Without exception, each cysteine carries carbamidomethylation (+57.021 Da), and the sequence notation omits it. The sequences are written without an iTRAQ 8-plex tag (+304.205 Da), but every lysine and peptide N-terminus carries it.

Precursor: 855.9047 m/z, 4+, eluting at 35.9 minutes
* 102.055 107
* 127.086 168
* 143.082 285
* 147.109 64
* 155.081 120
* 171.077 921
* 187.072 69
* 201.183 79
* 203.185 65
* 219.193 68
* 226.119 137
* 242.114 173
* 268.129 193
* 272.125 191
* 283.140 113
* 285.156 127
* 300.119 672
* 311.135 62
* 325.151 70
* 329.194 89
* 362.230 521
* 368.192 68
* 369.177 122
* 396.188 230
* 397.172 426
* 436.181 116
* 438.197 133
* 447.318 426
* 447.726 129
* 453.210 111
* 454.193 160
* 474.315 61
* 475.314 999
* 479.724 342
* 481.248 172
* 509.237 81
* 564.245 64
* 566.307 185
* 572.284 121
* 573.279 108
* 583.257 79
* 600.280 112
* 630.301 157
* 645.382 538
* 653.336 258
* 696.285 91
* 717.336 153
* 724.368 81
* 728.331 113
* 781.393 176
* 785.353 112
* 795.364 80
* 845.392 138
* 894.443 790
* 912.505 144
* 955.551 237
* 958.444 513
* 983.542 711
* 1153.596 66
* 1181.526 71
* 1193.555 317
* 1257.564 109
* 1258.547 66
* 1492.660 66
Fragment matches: 329.194 (y3), 573.279 (y5), 630.301 (y6), 717.336 (y7), 845.392 (y9), 958.444 (y10), 479.724 (y10++), 1257.564 (y13), 362.230 (b1), 475.314 (b2), 645.382 (b4), 912.505 (b7), 983.542 (b8), 1153.596 (b10), 653.336 (y7-CH4SO), 724.368 (y8-CH4SO), 781.393 (y9-CH4SO), 894.443 (y10-CH4SO), 447.726 (y10-CH4SO++), 564.245 (y12-NH3++), 1193.555 (y13-CH4SO), 1492.660 (y16-CH4SO), 447.318 (a2), 955.551 (a8), 242.114 (internal P[+15.9949]GA), 268.129 (internal P[+15.9949]GP), 283.140 (internal GPQ), 300.119 (internal P[+15.9949]GE), 325.151 (internal GPP[+15.9949]G), 396.188 (internal P[+15.9949]GPQ), 397.172 (internal PP[+15.9949]GE), 438.197 (internal P[+15.9949]GPP[+15.9949]G), 453.210 (internal P[+15.9949]GPQG), 509.237 (internal P[+15.9949]GPP[+15.9949]GA), 600.280 (internal P[+15.9949]GPQGF), 102.055 (immonium E)
Matches:
  GLP[+15.9949]GPP[+15.9949]GAP[+15.9949]GPQGFQGPP[+15.9949]GEP[+15.9949]GEP[+15.9949]GASGPM[+15.9949]GPR, 25%
  GLP[+15.9949]GPP[+15.9949]GAP[+15.9949]GPQGFQGPP[+15.9949]GEP[+15.9949]GEP[+15.9949]GASGP[+15.9949]MGPR, 10%
  anything else, 65%
The peaks do not settle the modification site.

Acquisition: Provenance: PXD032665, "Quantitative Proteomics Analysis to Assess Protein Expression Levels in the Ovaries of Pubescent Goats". Taxonomy: Capra hircus. Recorded for this sample: strain: Anhui white goat; material: ovary; itraq mix: prepubertal and pubertal ovaries. Digestion: trypsin. The data come from Q Exactive HF.